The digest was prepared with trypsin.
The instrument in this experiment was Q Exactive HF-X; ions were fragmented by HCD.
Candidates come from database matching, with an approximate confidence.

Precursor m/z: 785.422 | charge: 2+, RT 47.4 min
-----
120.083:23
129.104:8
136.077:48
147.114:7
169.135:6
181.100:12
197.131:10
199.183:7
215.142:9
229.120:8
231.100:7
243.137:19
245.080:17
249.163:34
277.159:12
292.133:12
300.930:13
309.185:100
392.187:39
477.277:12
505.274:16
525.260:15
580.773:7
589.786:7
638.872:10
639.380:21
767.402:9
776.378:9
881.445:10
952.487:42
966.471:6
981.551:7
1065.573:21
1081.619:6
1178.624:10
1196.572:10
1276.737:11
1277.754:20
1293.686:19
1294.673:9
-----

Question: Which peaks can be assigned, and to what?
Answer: y1 (147.114), y6 (767.402), y7 (881.445), y8 (952.487), y9 (1065.573), y11 (1293.686), b2 (277.159), b3 (392.187), b4 (505.274), y1-H2O (129.104), a2 (249.163), a4 (477.277), int. LD (229.120), imm. F (120.083), imm. Y (136.077)

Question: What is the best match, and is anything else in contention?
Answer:
1) YLDLIANEESFKK | 0.99

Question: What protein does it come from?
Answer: Lysine--tRNA ligase (lysS, A0AB35G1K0, Leuconostoc gelidum), residues 163 to 175 (shared; other genes: 1).

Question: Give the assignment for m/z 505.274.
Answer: The ion observed at m/z 505.274 is b4. It represents the first 4 residues (YLDL), charge 1+.